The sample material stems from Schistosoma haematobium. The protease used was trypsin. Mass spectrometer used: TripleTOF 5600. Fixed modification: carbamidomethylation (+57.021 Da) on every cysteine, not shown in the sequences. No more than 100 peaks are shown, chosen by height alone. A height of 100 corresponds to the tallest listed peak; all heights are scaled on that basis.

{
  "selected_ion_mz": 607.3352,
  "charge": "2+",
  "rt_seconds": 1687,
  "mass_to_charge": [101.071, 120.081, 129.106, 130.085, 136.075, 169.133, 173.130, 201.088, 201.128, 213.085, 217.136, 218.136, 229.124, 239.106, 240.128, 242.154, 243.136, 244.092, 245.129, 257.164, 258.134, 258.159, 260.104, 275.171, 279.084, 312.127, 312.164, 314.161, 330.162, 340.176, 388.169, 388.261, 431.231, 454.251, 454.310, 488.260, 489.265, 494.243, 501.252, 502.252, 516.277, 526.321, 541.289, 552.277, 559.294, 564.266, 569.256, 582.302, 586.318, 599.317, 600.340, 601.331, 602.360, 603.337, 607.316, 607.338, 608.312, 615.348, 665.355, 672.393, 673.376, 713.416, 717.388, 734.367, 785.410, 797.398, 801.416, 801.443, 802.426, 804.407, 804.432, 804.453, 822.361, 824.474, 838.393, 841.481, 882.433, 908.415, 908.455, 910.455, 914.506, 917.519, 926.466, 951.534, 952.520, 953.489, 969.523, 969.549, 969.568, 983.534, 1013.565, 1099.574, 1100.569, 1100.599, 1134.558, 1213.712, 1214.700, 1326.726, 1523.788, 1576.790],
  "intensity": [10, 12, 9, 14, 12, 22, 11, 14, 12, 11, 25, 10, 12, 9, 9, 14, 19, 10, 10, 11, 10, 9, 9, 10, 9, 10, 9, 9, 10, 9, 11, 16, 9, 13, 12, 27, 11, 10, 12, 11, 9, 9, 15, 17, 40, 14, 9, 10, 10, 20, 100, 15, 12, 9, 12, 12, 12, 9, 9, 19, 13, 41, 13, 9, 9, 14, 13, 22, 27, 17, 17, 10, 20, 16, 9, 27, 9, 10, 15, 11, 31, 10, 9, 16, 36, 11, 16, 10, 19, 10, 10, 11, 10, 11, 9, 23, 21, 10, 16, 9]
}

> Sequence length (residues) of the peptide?
It has 10 residues.

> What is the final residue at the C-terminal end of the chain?
K = lysine.

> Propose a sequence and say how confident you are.
LMQQLPDIQK
ID confidence: confident, 99%

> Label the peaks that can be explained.
101.071 -> imm Q, 130.085 -> y1-NH3, 217.136 -> a2, 245.129 -> b2, 257.164 -> y2-H2O, 275.171 -> y2, 388.169 -> int. MQQ, 388.261 -> y3, 501.252 -> b4, 600.340 -> y5, 607.338 -> parent²⁺, 713.416 -> y6, 841.481 -> y7, 951.534 -> y8-H2O, 952.520 -> y8-NH3, 969.549 -> y8, 1100.599 -> y9

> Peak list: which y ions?
y2, y3, y5, y6, y7, y8 and y9.

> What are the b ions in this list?
b2 and b4.

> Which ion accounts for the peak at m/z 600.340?
m/z 600.340 represents y5, namely the last 5 residues (PDIQK), charge 1+.

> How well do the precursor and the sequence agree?
Taking 607.3341 as the calculated m/z, the error equals +1.8 ppm.